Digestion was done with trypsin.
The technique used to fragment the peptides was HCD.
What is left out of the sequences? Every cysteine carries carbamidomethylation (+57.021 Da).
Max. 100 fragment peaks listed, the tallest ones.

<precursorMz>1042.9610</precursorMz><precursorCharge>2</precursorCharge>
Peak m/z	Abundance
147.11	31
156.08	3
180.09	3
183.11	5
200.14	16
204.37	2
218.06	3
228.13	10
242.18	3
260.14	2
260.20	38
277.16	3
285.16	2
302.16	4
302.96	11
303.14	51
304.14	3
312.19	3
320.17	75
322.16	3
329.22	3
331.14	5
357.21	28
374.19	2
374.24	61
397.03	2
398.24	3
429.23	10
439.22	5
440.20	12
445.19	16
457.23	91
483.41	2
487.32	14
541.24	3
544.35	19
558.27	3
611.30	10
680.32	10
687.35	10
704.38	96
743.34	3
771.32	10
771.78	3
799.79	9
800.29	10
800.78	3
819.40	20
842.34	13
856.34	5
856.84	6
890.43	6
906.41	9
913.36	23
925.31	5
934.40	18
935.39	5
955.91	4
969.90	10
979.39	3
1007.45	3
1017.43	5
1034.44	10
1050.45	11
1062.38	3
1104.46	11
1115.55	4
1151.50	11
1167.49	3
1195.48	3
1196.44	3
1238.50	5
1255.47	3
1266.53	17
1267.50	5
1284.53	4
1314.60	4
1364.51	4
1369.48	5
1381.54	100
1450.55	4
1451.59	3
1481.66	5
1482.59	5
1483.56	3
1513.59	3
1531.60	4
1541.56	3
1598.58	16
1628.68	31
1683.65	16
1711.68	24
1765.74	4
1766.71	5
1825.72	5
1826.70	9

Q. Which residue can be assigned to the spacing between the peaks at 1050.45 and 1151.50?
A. Observed difference: 101.05. Matching residue: threonine (T). Residue mass: 101.05.

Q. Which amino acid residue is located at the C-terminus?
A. It is lysine (K).

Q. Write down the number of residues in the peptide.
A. Peptide length = 17 residues.

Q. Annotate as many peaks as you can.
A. 147.11 [y1 +K] | 260.20 [y2 +L] | 374.24 [y3 +N] | 487.32 [y4 +L] | 544.35 [y5 +G] | 704.38 [y6 +C] | 819.40 [y7 +D] | 890.43 [y8 +A] | 1050.45 [y9 +C] | 1151.50 [y10 +T] | 1314.60 [y11 +Y] | 1628.68 [y14 +PGC] | 1765.74 [y15 +H] | 320.17 [b2 +YR] | 457.23 [b3 +H] | 611.30 [b5 +PG] | 771.32 [b6 +C] | 934.40 [b7 +Y] | 1195.48 [b9 +TC] | 1266.53 [b10 +A] | 1381.54 [b11 +D] | 1541.56 [b12 +C] | 1598.58 [b13 +G] | 799.79 [b13^2+] | 1711.68 [b14 +L] | 856.34 [b14^2+] | 1825.72 [b15 +N] | 913.36 [b15^2+] | 969.90 [b16^2+ +L] | 357.21 [y3-NH3] | 687.35 [y6-NH3] | 302.16 [b2-H2O] | 303.14 [b2-NH3] | 439.22 [b3-H2O] | 440.20 [b3-NH3] | 1017.43 [b8-H2O] | 1364.51 [b11-NH3] | 429.23 [a3] | 743.34 [a6] | 906.41 [a7] | 1034.44 [p-NH3^2+] | 200.14 [LN-CO internal] | 218.06 [GC internal] | 228.13 [LN internal] | 285.16 [GLN internal] | 331.14 [CGL internal] | 398.24 [GLNL internal] | 445.19 [CGLN internal] | 800.29 [b13^2+ M+1] | 856.84 [b14^2+ M+1]

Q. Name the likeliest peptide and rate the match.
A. YRHPGCYTCADCGLNLK
How sure: 99%